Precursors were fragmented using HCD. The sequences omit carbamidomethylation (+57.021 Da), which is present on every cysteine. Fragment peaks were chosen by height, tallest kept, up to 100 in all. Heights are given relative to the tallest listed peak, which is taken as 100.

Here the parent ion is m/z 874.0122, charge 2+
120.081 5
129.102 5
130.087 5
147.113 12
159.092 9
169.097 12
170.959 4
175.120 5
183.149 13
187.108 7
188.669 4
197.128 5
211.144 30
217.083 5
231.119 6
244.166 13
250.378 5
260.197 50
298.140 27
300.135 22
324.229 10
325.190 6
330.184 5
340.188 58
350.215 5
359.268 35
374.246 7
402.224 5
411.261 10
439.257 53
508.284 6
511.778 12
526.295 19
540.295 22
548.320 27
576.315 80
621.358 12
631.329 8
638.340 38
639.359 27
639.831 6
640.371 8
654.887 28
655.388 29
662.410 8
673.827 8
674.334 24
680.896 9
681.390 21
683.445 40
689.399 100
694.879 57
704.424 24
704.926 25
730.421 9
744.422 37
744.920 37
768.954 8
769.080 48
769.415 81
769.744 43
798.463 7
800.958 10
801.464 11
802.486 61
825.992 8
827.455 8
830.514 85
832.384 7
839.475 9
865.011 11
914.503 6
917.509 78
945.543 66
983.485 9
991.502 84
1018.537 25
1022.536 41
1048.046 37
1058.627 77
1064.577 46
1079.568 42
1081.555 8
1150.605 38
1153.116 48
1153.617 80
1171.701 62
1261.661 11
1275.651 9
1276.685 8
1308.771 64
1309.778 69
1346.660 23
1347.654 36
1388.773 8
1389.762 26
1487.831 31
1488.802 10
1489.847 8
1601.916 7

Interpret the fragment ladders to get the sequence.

Given a precursor m/z of 874.0122 and a charge of 2+, the neutral mass equals 1746.010 Da.

y ions: C-terminus first, starting mass water plus a proton (19.018):
y1 147.113: +128.095 = K
y2 260.197: +113.084 = L/I
y3 359.268: +99.071 = V
y? 683.445: +324.177 = a stretch of undetermined residues
y? 830.514: +147.069 = F
y? 945.543: +115.029 = D
y? 1058.627: +113.084 = L/I
y? 1171.701: +113.074 = L/I
y? 1308.771: +137.070 = H
End of the y ladder to MH+: 438.25 = a stretch of undetermined residues

b ions, from the N-terminus, starting at a proton (1.007):
b2 211.144: +210.137 = maybe L/I + P; order not shown
b3 340.188: +129.044 = E
b4 439.257: +99.069 = V
b5 576.315: +137.058 = H
b6 689.399: +113.084 = L/I
b7 802.486: +113.087 = L/I
b8 917.509: +115.023 = D
b9 1064.577: +147.068 = F
b? 1388.773: +324.196 = a stretch of undetermined residues
b? 1487.831: +99.058 = V
(MH+ - H2O) less the final b ion: 241.18 = maybe K + L/I; order not shown

What the steps support is [gap 210.137]EVHLLDF[gap 324.196]VLK; they leave the rest open. I and L are not distinguished.

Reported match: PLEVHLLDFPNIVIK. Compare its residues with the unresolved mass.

PL accounts for the 210.137 gap (calc. 210.137).
PNI accounts for the 324.196 gap (calc. 324.180).
Peptide mass: 1746.008 Da (calculated).

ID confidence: 99%
Identified fragments:
120.081,imm. F
129.102,y1-H2O
130.087,y1-NH3
147.113,y1
183.149,a2
211.144,b2
260.197,y2
325.190,internal PNI
340.188,b3
359.268,y3
411.261,a4
439.257,b4
548.320,a5
576.315,b5
638.340,b11++
654.887,y11++
655.388,y11++ isotope
683.445,y6
689.399,b6
694.879,b12++
704.424,y12++
704.926,y12++ isotope
744.422,b13++
744.920,b13++ isotope
800.958,b14++
801.464,b14++ isotope
802.486,b7
830.514,y7
865.011,precursor-H2O++
917.509,b8
945.543,y8
1058.627,y9
1064.577,b9
1171.701,y10
1308.771,y11
1309.778,y11 isotope
1388.773,b12
1487.831,b13